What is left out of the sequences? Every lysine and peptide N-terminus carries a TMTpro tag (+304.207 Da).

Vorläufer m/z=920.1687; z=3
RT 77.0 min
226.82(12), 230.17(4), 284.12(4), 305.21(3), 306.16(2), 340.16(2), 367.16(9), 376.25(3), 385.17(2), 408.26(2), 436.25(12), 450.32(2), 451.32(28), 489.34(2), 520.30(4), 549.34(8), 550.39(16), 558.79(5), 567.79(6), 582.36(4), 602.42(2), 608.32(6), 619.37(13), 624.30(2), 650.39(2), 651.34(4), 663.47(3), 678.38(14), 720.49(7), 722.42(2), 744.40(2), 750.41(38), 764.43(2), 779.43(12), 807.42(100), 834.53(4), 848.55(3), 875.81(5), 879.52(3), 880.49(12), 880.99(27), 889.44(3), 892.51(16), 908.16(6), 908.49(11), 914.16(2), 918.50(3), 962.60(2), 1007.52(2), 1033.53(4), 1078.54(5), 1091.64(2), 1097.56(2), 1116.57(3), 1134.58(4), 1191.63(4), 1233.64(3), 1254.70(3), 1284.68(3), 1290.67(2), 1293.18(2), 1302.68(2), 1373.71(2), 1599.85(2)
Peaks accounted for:
284.12	int(PAD)
305.21	cleaved tag
385.17	int(PADT)
451.32	y1+
520.30	b2+
550.39	y2+
619.37	b3+
663.47	y3+
720.49	y4+
722.42	a4+
750.41	b4+
834.53	y5+
914.16	precursor-H2O+++
918.50	b6+
962.60	y6+
1033.53	b7+
1091.64	y7+
1116.57	b8-H2O+
1134.58	b8+
1233.64	b9+
1254.70	y8+
1290.67	b10+
1373.71	b11-H2O+
Putative IDs: {"SQVMPADTVGTLYEQNGLVK": "99%"}
PTMs: only the fixed ones
Chemical formula: C109[13C]14H202N26[15N]4O38S
Precursor mass error: -0.9 ppm
Share of listed intensity explained: 32%
Backbone bonds with an ion: 16 of 19
Protein match: Uncharacterized protein (Bd0895, Q6MPG0)
Location: 296-315
Species: Bdellovibrio bacteriovorus
Precursor neutral mass: 2757.484 Da
Order not shown by the fragments: S1-Q2, P5-A6, T11-L12

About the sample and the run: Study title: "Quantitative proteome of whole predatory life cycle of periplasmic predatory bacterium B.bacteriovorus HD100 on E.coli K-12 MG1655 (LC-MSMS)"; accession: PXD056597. The sample was sourced from Bdellovibrio bacteriovorus HD100. The sample: strain: HD100 and K-12 MG1655; material: cell pellet; genotype: wild type; medium: Ca/HEPES buffer. Proteolysis was carried out with trypsin. Instrument of acquisition: Orbitrap Fusion Lumos.